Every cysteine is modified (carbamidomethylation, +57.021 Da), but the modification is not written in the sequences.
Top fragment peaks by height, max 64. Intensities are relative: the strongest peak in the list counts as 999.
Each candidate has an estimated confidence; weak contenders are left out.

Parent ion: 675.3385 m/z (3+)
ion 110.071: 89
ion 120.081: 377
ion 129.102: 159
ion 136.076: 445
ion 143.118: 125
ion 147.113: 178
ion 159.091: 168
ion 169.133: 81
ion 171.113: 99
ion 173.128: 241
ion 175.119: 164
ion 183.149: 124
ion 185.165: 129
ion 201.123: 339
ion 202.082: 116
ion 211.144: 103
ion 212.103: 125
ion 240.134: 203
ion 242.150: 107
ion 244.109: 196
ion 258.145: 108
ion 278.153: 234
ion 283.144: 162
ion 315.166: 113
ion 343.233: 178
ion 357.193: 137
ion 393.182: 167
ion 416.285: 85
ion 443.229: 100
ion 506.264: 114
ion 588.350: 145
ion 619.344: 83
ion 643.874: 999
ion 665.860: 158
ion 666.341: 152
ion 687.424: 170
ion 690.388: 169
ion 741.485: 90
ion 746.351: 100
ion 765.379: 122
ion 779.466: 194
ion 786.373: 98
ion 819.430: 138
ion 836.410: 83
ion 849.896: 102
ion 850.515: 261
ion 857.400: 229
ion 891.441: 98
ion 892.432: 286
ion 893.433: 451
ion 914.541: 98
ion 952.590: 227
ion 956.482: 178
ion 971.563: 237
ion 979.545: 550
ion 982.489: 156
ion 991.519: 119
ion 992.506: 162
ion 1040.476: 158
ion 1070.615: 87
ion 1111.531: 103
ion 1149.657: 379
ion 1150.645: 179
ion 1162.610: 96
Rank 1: NSIQLQTQEYEALLN(deam)MK
Conf.: confident
PTMs: deamidation on N15; Chemical formula: C87H142N22O31S; Precursor error: +0.2 ppm; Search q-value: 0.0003; Neutral mass: 2022.994 Da; Order not fixed by the main ion series: N1-S2, L5-Q8
Peak annotations:
ion	m/z
y1-H2O	129.10
immonium Y	136.08
y1	147.11
b2	202.08
y2	278.15
b3	315.17
y3	393.18
b4	443.23
y4	506.26
y5	619.34
y6	690.39
y7	819.43
y8	982.49
y9	1111.53

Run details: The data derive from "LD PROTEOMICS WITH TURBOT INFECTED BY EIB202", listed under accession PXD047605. The biological source of the sample is Scophthalmus maximus. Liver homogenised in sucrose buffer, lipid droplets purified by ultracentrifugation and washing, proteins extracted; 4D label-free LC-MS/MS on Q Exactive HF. The proteins were cleaved with trypsin. The instrument was Q Exactive HF, and the fragmentation method was HCD.